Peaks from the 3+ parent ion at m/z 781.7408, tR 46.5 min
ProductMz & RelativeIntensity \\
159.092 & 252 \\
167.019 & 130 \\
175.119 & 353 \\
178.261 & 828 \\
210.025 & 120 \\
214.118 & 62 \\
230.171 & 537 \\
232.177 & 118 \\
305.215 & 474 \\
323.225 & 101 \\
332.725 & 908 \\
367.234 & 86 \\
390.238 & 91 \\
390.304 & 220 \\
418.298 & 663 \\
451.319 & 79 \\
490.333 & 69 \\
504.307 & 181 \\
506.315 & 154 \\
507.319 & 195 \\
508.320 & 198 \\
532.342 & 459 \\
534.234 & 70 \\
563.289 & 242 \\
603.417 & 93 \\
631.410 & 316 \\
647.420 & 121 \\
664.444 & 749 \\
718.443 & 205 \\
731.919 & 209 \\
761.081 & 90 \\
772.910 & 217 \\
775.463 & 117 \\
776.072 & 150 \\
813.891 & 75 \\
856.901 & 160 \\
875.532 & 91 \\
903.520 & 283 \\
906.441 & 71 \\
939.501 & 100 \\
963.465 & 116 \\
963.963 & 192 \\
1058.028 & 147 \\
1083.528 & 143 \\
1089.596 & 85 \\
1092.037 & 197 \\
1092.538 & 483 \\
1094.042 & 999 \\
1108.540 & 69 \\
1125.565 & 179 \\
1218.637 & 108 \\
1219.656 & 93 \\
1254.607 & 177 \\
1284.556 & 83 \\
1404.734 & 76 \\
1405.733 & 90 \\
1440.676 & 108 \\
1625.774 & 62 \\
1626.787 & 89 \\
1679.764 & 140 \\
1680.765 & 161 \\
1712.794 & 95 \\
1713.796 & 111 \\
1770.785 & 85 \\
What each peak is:
m/z 332.725: y3++
m/z 664.444: y3
m/z 418.298: b1
m/z 305.215: whole tag
m/z 532.342: b2
m/z 175.119: y1
m/z 631.410: b3
m/z 903.520: b6
m/z 159.092: immonium W
m/z 563.289: y7++
m/z 390.304: a1
m/z 718.443: b4
m/z 963.963: y14++ iso1
m/z 1125.565: y7
m/z 1254.607: y8
m/z 1680.765: b12 iso1
m/z 856.901: y12++
m/z 776.072: precursor-NH3+++
m/z 1679.764: b12
m/z 647.420: y3-NH3
m/z 775.463: b5
m/z 963.465: y14++
m/z 1713.796: y12 iso1
m/z 1218.637: b8
m/z 1440.676: y9
m/z 939.501: y5
m/z 1712.794: y12
m/z 603.417: a3
m/z 390.238: y4++
m/z 875.532: a6
m/z 1626.787: y11 iso1
m/z 1089.596: b7
m/z 906.441: y13++
m/z 1108.540: y7-NH3
m/z 490.333: int. GK(+304.21)
m/z 214.118: int. NV
m/z 1625.774: y11
Match: (+304.21)-INVSGQWEGEC(+57.02)N(+0.98)GK(+304.21)R, probability 0.99
Mods: a TMTpro tag on the N-terminus, carbamidomethylation on C11, deamidation on N12 and a TMTpro tag on K14
Formula: C87[13C]14H161N25[15N]4O32S
Calculated monoisotopic mass: 2342.1934 Da
Error: +3.0 ppm
Intensity explained: 58%
Bonds covered: 12 of 14
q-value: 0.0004
Organism: Mus musculus
Neutral mass: 2342.201 Da
Residues whose order the peaks leave open: G9-E10, G13-K14

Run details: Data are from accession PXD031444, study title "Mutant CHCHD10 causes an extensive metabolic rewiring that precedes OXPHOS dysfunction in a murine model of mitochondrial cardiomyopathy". Organism: Mus musculus. Recorded for this sample: material: heart. enzyme=trypsin. Instrument = Orbitrap Fusion Lumos; fragmentation = HCD.